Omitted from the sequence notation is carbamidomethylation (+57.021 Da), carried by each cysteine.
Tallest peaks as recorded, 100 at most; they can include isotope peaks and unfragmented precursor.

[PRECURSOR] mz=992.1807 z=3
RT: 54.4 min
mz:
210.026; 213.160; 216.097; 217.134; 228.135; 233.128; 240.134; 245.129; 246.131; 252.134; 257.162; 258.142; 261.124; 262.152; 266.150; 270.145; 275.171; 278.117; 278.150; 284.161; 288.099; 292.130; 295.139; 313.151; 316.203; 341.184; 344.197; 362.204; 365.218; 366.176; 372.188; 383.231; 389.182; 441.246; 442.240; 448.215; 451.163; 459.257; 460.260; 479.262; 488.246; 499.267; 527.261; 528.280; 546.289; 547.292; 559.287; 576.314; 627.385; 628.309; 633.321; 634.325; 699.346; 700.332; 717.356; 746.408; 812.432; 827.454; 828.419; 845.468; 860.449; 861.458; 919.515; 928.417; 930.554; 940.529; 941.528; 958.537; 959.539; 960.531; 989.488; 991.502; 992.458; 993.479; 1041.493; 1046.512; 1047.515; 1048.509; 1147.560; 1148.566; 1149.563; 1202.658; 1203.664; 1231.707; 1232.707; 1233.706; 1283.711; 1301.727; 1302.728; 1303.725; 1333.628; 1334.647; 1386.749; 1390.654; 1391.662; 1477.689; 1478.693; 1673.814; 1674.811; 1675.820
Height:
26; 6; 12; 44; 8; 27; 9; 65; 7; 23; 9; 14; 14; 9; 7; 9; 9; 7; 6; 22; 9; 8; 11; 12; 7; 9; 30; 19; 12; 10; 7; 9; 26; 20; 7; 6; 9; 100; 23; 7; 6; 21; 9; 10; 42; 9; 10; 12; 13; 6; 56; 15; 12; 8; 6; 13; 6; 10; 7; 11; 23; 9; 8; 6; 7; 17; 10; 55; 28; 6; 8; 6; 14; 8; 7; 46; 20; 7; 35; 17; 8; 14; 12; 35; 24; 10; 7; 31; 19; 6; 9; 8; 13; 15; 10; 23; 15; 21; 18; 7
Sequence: KIGYNPATIPFVPVSGWTGENISSPSQK (prob. 99%)
PTMs: none
Molecular formula: C136H208N34O41
Precursor mass error: -1.1 ppm
Bonds covered: 17 of 27
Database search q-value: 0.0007
Order not fixed by the main ion series: K1-N5, P6-I9, P10-F11, P13-V14, Q27-K28
Interpreted peaks:
| m/z | ion |
|---|---|
| 275.171 | y2 |
| 362.204 | y3 |
| 459.257 | y4 |
| 546.289 | y5 |
| 633.321 | y6 |
| 746.408 | y7 |
| 860.449 | y8 |
| 989.488 | y9 |
| 1046.512 | y10 |
| 1147.560 | y11 |
| 1333.628 | y12 |
| 1390.654 | y13 |
| 1477.689 | y14 |
| 1673.814 | y16 |
| 576.314 | b5 |
| 958.537 | b9 |
| 1202.658 | b11 |
| 1301.727 | b12 |
| 257.162 | y2-H2O |
| 258.142 | y2-NH3 |
| 344.197 | y3-H2O |
| 441.246 | y4-H2O |
| 528.280 | y5-H2O |
| 559.287 | b5-NH3 |
| 828.419 | b8-NH3 |
| 940.529 | b9-H2O |
| 1283.711 | b12-H2O |
| 216.097 | int. SQ |
| 217.134 | int. PF-CO |
| 228.135 | int. NI |
| 245.129 | int. PF |
| 252.134 | int. PAT-H2O |
| 266.150 | int. PVS-H2O |
| 270.145 | int. PAT |
| 284.161 | int. PVS |
| 295.139 | int. PSQ-H2O |
| 313.151 | int. PSQ |
| 341.184 | int. PVSG |
| 383.231 | int. PATI |
| 527.261 | int. PVSGW |
| 628.309 | int. PVSGWT |
| 246.131 | int. PF M+1 |
| 460.260 | y4 M+1 |
| 547.292 | y5 M+1 |
| 634.325 | y6 M+1 |
| 861.458 | y8 M+1 |
| 941.528 | b9-H2O M+1 |
| 959.539 | b9 M+1 |
| 1047.515 | y10 M+1 |
| 1048.509 | y10 M+2 |
| 1148.566 | y11 M+1 |
| 1149.563 | y11 M+2 |
| 1203.664 | b11 M+1 |
| 1302.728 | b12 M+1 |
| 1303.725 | b12 M+2 |
| 1391.662 | y13 M+1 |
| 1478.693 | y14 M+1 |
| 1674.811 | y16 M+1 |
| 1675.820 | y16 M+2 |

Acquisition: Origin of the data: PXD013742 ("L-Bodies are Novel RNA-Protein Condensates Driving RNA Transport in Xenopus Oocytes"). The origin of the sample is Xenopus laevis. Conditions of this sample: material: oocyte lysate, cross-linked, size-exclusion void-volume fractions; time: stage II oocyte. Proteolysis: trypsin. Mass spectrometer: Q Exactive.